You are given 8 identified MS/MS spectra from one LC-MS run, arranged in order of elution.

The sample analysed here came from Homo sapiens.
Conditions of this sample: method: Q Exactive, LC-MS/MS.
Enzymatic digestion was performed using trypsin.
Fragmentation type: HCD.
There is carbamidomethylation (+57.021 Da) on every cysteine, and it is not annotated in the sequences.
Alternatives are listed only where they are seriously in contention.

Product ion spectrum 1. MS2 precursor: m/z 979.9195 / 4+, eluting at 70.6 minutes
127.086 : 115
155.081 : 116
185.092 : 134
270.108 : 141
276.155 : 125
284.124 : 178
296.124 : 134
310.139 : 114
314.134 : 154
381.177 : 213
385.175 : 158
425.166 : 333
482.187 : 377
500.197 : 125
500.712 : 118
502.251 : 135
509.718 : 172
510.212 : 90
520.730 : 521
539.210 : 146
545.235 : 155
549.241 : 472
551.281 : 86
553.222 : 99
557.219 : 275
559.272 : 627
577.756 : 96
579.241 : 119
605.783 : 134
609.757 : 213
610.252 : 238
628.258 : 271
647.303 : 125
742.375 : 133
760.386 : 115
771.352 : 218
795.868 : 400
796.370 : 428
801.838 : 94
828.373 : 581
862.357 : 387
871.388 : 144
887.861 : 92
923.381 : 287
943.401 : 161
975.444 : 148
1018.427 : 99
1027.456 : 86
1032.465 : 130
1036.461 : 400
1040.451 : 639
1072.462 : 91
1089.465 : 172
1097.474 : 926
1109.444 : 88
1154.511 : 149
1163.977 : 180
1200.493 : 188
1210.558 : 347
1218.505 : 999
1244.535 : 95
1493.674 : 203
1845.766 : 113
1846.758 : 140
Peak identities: {"y2": 276.155, "y4": 502.251, "y5": 559.272, "y7": 771.352, "y8": 828.373, "y9": 943.401, "y10": 1040.451, "y10^2": 520.730, "y11": 1097.474, "y11^2": 549.241, "y12": 1210.558, "y12^2": 605.783, "y15": 1493.674, "y16^2": 795.868, "y21^2": 1036.461, "b9": 871.388, "b10": 1018.427, "b10^2": 509.718, "b11": 1089.465, "b11^2": 545.235, "b12": 1218.505, "b12^2": 609.757, "b16^2": 801.838, "b18^2": 887.861, "b19": 1845.766, "b19^2": 923.381, "b24^2": 1163.977, "y21-18^2": 1027.456, "b10-18^2": 500.712, "b12-64": 1154.511, "b12-18": 1200.493, "int GP-28": 127.086, "int GP": 155.081, "int PS": 185.092, "int DGP": 270.108, "int DAP": 284.124, "int EPS-18": 296.124, "int PPD": 310.139, "int EPS": 314.134, "int DAPP": 381.177, "int AEPS": 385.175, "int PPDD": 425.166, "int PPDDG": 482.187, "int PDGPDG": 539.210, "int PPGELG": 551.281, "int PSEAGD": 557.219, "int PPDDGP": 579.241, "y16^2 iso1": 796.370, "b19 iso1": 1846.758}
Likeliest peptide: EELRGGGGDM(ox)AEPSEAGDAPPDDGPPGELGPDGPDGPEEK
Confidence in the match: 0.90
Other possibilities: none in contention
Modified residues: oxidation on M10 | Taxon: Homo sapiens | Order not shown by the fragments: E1-D9, P13-A16, G17-D18, P20-G24, P26-E28, P34-D35, P37-E38, E39-K40

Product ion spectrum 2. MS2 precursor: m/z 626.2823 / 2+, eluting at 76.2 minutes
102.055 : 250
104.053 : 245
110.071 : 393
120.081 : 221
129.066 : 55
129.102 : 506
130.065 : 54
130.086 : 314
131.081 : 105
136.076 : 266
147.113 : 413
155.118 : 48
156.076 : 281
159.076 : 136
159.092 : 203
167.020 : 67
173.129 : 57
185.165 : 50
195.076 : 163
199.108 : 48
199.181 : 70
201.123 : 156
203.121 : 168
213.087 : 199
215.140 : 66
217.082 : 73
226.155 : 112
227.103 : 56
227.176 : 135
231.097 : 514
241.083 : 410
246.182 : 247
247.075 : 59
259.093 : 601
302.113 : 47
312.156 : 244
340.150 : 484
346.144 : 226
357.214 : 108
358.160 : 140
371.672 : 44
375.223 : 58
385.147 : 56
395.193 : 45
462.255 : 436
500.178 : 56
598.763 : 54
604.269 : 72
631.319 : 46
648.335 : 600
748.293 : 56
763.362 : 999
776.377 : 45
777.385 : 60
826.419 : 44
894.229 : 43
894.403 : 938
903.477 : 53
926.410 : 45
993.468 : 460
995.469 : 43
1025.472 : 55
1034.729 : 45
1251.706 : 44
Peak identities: {"y1": 147.113, "y2": 246.182, "y3": 375.223, "y4": 462.255, "y5": 648.335, "y6": 763.362, "y7": 894.403, "y8": 993.468, "b2": 259.093, "b3": 358.160, "y1-18": 129.102, "y1-17": 130.086, "y3-18": 357.214, "b2-18": 241.083, "b3-18": 340.150, "a1": 102.055, "a2": 231.097, "int SE": 217.082, "int MD": 247.075, "int DW": 302.113, "int VMD": 346.144, "M immonium": 104.053, "W immonium": 159.092}
Likeliest peptide: EEVMDWSEVK
Confidence in the match: 0.99
Other possibilities: none in contention
Modified residues: none | Taxon: Homo sapiens | Order not shown by the fragments: none

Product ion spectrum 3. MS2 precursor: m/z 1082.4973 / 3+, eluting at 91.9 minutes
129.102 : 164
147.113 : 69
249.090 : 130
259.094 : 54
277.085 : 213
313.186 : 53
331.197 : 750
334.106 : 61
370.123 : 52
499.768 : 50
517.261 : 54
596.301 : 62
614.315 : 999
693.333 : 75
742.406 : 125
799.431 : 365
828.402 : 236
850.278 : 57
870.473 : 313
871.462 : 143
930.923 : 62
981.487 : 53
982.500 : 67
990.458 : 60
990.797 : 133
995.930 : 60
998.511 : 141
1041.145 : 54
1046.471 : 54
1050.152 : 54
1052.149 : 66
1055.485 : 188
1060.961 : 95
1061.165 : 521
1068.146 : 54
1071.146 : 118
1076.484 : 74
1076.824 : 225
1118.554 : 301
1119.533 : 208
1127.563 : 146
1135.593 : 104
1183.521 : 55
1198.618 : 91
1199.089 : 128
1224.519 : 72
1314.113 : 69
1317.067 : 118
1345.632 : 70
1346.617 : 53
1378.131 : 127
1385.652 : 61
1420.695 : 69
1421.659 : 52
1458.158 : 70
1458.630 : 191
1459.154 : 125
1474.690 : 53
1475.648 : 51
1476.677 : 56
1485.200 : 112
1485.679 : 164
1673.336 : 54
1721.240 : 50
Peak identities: {"y1": 147.113, "y3": 331.197, "y5": 517.261, "y6": 614.315, "y7": 742.406, "y8": 799.431, "y9": 870.473, "y10": 998.511, "y10^2": 499.768, "y11": 1127.563, "y13": 1385.652, "y13^2": 693.333, "y21^2": 1198.618, "y27^2": 1485.200, "b2": 277.085, "b3": 334.106, "b8": 850.278, "b12": 1345.632, "b13": 1474.690, "b16^2": 930.923, "b26^2": 1458.158, "y1-18": 129.102, "y3-18": 313.186, "y6-18": 596.301, "y10-17": 981.487, "y19-17^2": 1055.485, "y27-17^2": 1476.677, "a2": 249.090, "parent-64^3": 1061.165, "parent-18^3": 1076.484, "parent-17^3": 1076.824, "int EE": 259.094}
Likeliest peptide: M(ox)EGGTENDLRILEQEEEEEQAGKPGEPSK
Confidence in the match: 0.99
Other possibilities: none in contention
Modified residues: oxidation on M1 | Taxon: Homo sapiens | Order not shown by the fragments: M1-E2, G4-D8, L9-L12, Q14-E16, G25-E26, P27-S28

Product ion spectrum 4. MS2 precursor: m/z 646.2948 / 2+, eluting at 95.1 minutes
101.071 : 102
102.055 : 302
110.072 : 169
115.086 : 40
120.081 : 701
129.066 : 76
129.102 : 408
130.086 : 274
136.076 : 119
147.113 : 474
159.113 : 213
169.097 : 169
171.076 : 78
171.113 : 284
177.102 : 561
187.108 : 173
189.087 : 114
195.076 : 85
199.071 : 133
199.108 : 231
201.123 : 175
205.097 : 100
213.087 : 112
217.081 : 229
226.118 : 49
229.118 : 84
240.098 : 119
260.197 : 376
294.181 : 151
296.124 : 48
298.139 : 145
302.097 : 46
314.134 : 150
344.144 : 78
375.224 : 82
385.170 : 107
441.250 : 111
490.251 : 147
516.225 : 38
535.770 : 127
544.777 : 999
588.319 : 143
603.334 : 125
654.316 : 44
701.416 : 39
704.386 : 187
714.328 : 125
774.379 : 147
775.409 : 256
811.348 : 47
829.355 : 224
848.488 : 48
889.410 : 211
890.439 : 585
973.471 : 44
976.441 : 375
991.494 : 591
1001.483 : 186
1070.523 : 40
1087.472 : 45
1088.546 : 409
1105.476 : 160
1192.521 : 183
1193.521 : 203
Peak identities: {"y1": 147.113, "y2": 294.181, "y3": 441.250, "y4": 588.319, "y6": 774.379, "y7": 889.410, "y8": 976.441, "y9": 1105.476, "y10": 1192.521, "b2": 187.108, "y1-18": 129.102, "y1-17": 130.086, "y9-18": 1087.472, "b2-18": 169.097, "b3-18": 298.139, "b4-18": 385.170, "a2": 159.113, "int N(deam)GE": 302.097, "E immonium": 102.055, "F immonium": 120.081, "y10 iso1": 1193.521}
Likeliest peptide: VSESN(deam)GEFFFK
Confidence in the match: 0.99
Other possibilities: none in contention
Modified residues: deamidation on N5 | Taxon: Homo sapiens | Order not shown by the fragments: G6-E7

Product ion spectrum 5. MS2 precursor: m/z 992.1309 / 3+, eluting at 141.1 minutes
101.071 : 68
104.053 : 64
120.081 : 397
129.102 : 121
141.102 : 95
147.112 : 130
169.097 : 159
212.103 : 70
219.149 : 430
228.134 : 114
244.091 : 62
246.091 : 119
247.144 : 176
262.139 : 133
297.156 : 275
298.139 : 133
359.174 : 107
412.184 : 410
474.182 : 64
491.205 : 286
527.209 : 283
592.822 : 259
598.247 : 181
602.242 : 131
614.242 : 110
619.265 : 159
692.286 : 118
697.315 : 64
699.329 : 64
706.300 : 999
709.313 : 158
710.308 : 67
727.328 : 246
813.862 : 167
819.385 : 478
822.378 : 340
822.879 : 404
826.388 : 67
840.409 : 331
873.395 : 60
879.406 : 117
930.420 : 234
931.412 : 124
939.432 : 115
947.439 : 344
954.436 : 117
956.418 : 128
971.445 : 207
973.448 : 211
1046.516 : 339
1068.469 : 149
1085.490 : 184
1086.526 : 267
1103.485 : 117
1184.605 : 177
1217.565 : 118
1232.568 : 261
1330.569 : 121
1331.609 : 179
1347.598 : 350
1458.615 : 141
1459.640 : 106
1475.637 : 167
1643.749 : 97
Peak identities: {"y1": 147.112, "y2": 262.139, "y4": 491.205, "y5": 619.265, "y6": 706.300, "y7": 819.385, "y8": 947.439, "y9": 1046.516, "y11": 1232.568, "y12": 1347.598, "y13": 1475.637, "y15": 1643.749, "y15^2": 822.378, "y16^2": 879.406, "b2": 247.144, "b9": 973.448, "b10": 1086.526, "b11": 1217.565, "b12": 1331.609, "y1-18": 129.102, "y4-17": 474.182, "y5-17": 602.242, "y8-17": 930.420, "y12-17": 1330.569, "y13-17": 1458.615, "y15-17^2": 813.862, "b9-17": 956.418, "a2": 219.149, "int PA-28": 141.102, "int PA": 169.097, "int NP": 212.103, "int VQ": 228.134, "int EN": 244.091, "int MN": 246.091, "int PAQ": 297.156, "int PAE": 298.139, "int LMN": 359.174, "int PAEN": 412.184, "int PAEND": 527.209, "int PAQDGE": 598.247, "int PAENDS": 614.242, "Q immonium": 101.071, "M immonium": 104.053, "F immonium": 120.081, "y15^2 iso1": 822.879}
Likeliest peptide: FVPAENDSILMNPAQDGEVQLSQNDDK
Confidence in the match: 0.99
Other possibilities: none in contention
Modified residues: none | Taxon: Homo sapiens | Order not shown by the fragments: F1-V2, P3-I9, P13-A14, G17-E18, N24-D25

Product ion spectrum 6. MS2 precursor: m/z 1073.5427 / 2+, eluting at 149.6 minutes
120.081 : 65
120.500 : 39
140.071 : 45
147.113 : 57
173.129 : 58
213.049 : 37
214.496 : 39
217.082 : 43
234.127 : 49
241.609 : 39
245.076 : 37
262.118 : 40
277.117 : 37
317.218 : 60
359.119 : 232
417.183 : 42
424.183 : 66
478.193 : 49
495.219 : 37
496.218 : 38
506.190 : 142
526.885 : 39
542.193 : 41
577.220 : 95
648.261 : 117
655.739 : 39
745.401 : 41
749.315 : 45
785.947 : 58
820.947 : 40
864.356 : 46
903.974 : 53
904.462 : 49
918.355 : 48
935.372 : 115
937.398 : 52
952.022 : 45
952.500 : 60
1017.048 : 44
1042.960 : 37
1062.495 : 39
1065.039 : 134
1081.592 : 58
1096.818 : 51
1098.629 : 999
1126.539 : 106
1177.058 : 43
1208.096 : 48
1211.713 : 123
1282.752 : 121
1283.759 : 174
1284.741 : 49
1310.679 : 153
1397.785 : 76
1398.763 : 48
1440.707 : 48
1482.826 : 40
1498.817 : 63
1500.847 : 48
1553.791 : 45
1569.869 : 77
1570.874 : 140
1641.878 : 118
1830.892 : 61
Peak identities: {"y1": 147.113, "y3": 317.218, "y10": 1098.629, "y11": 1211.713, "y12": 1282.752, "y13": 1397.785, "y14": 1498.817, "y15": 1569.869, "y16^2": 820.947, "b2": 245.076, "b3": 359.119, "b4": 506.190, "b5": 577.220, "b6": 648.261, "b7": 749.315, "b9": 935.372, "y10-17": 1081.592, "b9-17": 918.355, "a2": 217.082, "a4": 478.193, "parent-17^2": 1065.039, "int NF": 262.118, "F immonium": 120.081, "y12 iso1": 1283.759, "y15 iso1": 1570.874}
Likeliest peptide: DENFAATDAIPSNVLRDAVK
Confidence in the match: 0.99
Other possibilities: none in contention
Modified residues: none | Taxon: Homo sapiens | Order not shown by the fragments: D1-E2, P11-D17, A18-V19

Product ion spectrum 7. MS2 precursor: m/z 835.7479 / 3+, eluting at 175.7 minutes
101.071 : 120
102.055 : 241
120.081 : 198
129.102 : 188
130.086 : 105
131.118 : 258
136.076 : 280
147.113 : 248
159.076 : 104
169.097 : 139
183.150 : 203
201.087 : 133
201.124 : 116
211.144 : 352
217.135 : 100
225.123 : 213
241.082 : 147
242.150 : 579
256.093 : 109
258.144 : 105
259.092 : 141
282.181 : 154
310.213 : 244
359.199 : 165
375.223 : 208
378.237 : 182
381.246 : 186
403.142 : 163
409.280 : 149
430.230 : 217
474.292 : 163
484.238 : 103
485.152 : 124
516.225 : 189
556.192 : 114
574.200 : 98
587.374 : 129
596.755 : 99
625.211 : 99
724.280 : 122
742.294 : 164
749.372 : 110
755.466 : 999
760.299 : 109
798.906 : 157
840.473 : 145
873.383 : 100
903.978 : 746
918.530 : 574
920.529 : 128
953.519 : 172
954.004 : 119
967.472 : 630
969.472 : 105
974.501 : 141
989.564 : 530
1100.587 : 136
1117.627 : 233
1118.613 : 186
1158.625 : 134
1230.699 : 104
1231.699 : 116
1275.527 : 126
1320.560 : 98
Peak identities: {"y1": 147.113, "y3": 375.223, "y4": 474.292, "y5": 587.374, "y7": 755.466, "y7^2": 378.237, "y8": 918.530, "y9": 989.564, "y10": 1117.627, "y11": 1230.699, "b2": 259.092, "b5": 574.200, "b7": 760.299, "b8": 873.383, "b12": 1275.527, "y1-18": 129.102, "y1-17": 130.086, "y2-18": 258.144, "b2-18": 241.082, "b4-18": 485.152, "b5-18": 556.192, "b7-18": 742.294, "a1": 102.055, "int AS": 159.076, "int PA": 169.097, "int AE": 201.087, "int LQ": 242.150, "int PAL": 282.181, "Q immonium": 101.071, "Y immonium": 136.076, "y11 iso1": 1231.699}
Likeliest peptide: EEEN(deam)ASVIDSAELQAYPALVVEK
Confidence in the match: 0.99
Other possibilities: none in contention
Modified residues: deamidation on N4 | Taxon: Homo sapiens | Order not shown by the fragments: E3-A5, S6-V7, D9-E12, P17-A18, V21-E22

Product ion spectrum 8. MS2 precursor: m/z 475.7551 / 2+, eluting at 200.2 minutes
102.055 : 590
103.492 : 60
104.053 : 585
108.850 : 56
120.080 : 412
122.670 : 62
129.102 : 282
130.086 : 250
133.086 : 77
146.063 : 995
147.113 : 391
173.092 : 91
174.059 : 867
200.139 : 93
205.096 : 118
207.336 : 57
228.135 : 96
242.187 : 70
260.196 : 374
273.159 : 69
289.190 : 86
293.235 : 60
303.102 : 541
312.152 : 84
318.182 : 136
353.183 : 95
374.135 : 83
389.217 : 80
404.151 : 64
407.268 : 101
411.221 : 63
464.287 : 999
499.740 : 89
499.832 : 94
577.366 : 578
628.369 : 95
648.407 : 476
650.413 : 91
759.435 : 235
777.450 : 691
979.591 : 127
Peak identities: {"y1": 147.113, "y2": 260.196, "y3": 407.268, "y4": 464.287, "y5": 577.366, "y5^2": 289.190, "y6": 648.407, "y7": 777.450, "b1": 174.059, "b2": 303.102, "b3": 374.135, "y1-18": 129.102, "y1-17": 130.086, "y2-18": 242.187, "y7-18": 759.435, "a1": 146.063, "int GF": 205.096, "int LGF": 318.182, "int ALGF": 389.217, "E immonium": 102.055, "M immonium": 104.053, "F immonium": 120.080}
Likeliest peptide: (ac)-MEALGFLK
Confidence in the match: 0.99
Other possibilities: none in contention
Modified residues: acetylation on the N-terminus | Taxon: Homo sapiens | Order not shown by the fragments: none